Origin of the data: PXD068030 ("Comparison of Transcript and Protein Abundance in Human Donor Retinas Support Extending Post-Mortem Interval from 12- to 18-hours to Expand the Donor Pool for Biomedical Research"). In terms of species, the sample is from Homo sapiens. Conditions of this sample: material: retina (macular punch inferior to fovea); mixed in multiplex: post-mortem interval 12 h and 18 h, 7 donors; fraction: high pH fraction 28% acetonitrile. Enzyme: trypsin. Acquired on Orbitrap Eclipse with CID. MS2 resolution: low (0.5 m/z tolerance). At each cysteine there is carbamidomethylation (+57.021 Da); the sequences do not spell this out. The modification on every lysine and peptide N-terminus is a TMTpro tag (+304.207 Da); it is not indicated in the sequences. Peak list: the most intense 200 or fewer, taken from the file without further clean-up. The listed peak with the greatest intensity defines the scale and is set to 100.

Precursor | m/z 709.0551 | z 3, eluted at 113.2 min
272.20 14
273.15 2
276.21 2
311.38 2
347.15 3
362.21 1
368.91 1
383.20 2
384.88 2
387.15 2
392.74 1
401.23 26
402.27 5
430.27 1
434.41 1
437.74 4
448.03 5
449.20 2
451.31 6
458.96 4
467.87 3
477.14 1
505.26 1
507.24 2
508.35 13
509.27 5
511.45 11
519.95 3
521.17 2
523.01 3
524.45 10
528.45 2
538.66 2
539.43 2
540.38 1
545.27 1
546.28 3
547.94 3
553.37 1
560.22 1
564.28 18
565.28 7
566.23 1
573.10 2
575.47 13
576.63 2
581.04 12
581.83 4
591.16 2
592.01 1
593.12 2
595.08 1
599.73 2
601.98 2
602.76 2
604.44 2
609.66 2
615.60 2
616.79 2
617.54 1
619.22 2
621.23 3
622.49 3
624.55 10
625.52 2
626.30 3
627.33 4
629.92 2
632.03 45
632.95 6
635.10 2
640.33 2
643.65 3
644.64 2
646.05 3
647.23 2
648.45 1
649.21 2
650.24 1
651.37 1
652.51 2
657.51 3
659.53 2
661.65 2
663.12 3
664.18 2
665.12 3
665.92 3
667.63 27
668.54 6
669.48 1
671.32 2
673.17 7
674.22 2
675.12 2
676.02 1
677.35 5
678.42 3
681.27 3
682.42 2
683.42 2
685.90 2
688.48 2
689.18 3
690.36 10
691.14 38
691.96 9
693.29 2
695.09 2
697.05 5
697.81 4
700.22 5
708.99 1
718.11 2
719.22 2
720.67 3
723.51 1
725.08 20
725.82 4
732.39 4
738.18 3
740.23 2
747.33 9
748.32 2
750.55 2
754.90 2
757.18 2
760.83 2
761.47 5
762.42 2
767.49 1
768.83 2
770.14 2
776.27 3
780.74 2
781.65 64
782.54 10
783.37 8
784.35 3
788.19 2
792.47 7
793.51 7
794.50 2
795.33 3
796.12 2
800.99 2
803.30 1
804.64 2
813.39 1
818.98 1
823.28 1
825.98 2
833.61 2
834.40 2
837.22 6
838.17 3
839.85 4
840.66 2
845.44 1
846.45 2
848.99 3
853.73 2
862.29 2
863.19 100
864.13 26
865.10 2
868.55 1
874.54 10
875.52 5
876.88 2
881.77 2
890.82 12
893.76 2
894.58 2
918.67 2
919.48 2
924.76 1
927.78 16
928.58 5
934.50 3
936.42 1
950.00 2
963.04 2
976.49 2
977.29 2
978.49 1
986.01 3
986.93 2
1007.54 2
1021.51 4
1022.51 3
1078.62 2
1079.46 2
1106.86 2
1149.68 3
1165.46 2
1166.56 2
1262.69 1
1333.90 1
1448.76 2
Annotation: 272.20 y2 +PR; 401.23 y3 +E; 564.28 y4 +Y; 677.35 y5 +L; 792.47 y6 +D; 976.49 y8 +LA; 626.30 y10++ +FQ; 761.47 b4; 874.54 b5 +L; 1021.51 b6 +F; 511.45 b6++; 1149.68 b7 +Q; 575.47 b7++; 632.03 b8++ +L; 667.63 b9++ +A; 725.08 b10++ +D; 781.65 b11++ +L; 863.19 b12++ +Y; 927.78 b13++ +E; 546.28 y4-H2O; 402.27 y3 iso1; 565.28 y4 iso1; 762.42 b4 iso1; 875.52 b5 iso1; 1022.51 b6 iso1
Putative peptide: EVDILFQLADLYEPR 99%
PTMs: only the fixed ones
Formula: C92[13C]7H154N20[15N]2O29
Monoisotopic mass: 2124.1428 Da
Error: +0.3 ppm
Bond coverage: 10 of 14
Source protein: Electrogenic aspartate/glutamate antiporter SLC25A13, mitochondrial (SLC25A13, Q9UJS0)
Location: 268-282
Taxon: Homo sapiens
Measured neutral mass: 2124.143 Da
Cleavage: one end was not made by the enzyme
Residues the ladder does not order: E1-I4, P14-R15